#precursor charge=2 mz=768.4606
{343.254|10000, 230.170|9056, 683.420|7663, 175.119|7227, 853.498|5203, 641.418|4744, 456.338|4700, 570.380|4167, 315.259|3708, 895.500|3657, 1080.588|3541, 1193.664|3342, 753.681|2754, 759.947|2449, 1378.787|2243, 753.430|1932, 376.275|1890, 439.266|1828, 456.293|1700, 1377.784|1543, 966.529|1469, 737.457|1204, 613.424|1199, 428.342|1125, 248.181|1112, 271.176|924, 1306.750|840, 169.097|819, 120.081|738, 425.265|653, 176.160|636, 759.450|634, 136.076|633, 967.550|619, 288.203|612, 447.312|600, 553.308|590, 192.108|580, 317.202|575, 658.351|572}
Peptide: [TMT6plex]-LINAPDINPAIR
Match probability: 99%
Elemental formula: C66[13C]4H119N18[15N]O19 | Explained intensity: 81% | Bond coverage: 8 of 11 | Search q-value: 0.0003 | Measured neutral mass: 1534.907 Da
Peak assignments:
343.25	b_1
230.17	intact tag
683.42	y_6
175.12	y_1
853.50	b_6
641.42	b_4
456.34	b_2
570.38	b_3
315.26	a_1
895.50	y_8
1080.59	y_10
1193.66	y_11
759.95	precursor-NH3++
439.27	y_4-NH3
456.29	y_4
966.53	y_9
613.42	a_4
428.34	a_2
271.18	y_2-NH3
169.10	int(AP)
759.45	precursor-H2O++
288.20	y_2
553.31	y_5-NH3

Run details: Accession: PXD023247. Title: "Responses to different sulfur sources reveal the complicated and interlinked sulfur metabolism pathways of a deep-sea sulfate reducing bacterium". Source organism: Oceanidesulfovibrio marinus. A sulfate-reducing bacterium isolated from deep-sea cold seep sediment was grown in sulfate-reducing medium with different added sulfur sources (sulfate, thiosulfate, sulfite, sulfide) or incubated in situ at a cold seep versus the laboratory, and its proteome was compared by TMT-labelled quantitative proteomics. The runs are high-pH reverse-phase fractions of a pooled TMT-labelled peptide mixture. Recorded for this sample: run type: fraction series; strain: CS1; material: cells. The digestion used trypsin. For these measurements the instrument was Q Exactive Plus and fragmentation was done by HCD.